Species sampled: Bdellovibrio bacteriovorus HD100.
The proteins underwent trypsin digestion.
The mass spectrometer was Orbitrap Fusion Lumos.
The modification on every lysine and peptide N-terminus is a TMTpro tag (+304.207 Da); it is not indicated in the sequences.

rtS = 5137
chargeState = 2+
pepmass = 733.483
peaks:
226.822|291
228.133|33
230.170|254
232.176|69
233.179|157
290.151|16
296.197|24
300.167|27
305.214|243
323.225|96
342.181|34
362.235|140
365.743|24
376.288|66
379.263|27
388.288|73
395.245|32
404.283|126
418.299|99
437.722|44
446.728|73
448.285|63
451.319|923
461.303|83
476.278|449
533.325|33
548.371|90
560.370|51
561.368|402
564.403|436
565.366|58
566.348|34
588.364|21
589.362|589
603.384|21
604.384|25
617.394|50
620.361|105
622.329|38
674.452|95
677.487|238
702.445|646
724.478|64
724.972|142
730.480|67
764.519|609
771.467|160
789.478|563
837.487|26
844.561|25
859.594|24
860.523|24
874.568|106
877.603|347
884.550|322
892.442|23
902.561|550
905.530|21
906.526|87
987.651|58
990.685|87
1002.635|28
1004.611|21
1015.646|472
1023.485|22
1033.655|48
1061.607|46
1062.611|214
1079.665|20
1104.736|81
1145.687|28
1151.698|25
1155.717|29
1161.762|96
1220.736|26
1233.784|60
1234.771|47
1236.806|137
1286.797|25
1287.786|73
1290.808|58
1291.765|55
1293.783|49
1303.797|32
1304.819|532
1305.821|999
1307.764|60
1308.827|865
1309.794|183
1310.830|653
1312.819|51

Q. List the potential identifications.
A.
1) GNILSLIK: confident, 99%

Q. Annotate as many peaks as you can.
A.
int NI: 228.133
tag ion: 305.214
b1: 362.235
a2: 448.285
y1: 451.319
b2: 476.278
a3: 561.368
y2: 564.403
b3: 589.362
a4: 674.452
y3: 677.487
b4: 702.445
parent-H2O++: 724.478
parent-NH3++: 724.972
y4: 764.519
b5-H2O: 771.467
b5: 789.478
y5-H2O: 859.594
a6: 874.568
y5: 877.603
b6-H2O: 884.550
b6: 902.561
a7: 987.651
y6: 990.685
b7: 1015.646
y7: 1104.736
Another precursor seems to contribute: VGVGLISAFAAR (2+), giving b2 461.303, b3 560.370, b4 617.394, y6 622.329, b5 730.480, y11 1061.607